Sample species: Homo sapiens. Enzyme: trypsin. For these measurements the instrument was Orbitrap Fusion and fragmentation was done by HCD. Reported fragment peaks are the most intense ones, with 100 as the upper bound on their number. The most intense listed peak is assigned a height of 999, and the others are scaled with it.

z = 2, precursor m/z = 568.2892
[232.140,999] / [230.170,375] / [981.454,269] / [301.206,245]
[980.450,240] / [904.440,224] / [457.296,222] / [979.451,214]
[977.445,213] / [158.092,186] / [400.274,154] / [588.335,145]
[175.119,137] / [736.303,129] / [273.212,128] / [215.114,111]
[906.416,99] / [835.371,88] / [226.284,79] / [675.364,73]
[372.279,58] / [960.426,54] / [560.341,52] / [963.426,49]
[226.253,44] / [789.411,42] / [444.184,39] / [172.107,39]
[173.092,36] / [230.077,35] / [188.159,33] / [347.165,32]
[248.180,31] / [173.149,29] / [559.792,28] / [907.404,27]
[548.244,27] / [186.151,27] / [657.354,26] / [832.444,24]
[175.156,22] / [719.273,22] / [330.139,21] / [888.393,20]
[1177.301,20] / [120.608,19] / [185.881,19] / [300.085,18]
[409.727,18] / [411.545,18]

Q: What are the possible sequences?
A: [TMT6plex]-AVGMSNDGR
Est. probability: 99%
Competing matches: none

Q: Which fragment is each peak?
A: y_2 (232.140) | intact tag (230.170) | b_1 (301.206) | b_7 (904.440) | b_3 (457.296) | y_1-NH3 (158.092) | b_2 (400.274) | b_4 (588.335) | y_1 (175.119) | y_7 (736.303) | a_1 (273.212) | y_2-NH3 (215.114) | y_8 (835.371) | b_5 (675.364) | a_2 (372.279) | a_4 (560.341) | b_6 (789.411) | y_4-NH3 (444.184) | int ND (230.077) | y_3 (347.165) | y_5 (548.244) | b_5-H2O (657.354) | y_7-NH3 (719.273) | y_3-NH3 (330.139)

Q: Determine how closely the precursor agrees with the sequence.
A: The calculated m/z is 568.2900, so the error is -1.4 ppm.

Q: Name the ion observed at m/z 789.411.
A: The ion b_6 accounts for m/z 789.411: the first 6 residues (AVGMSN), charge 1+.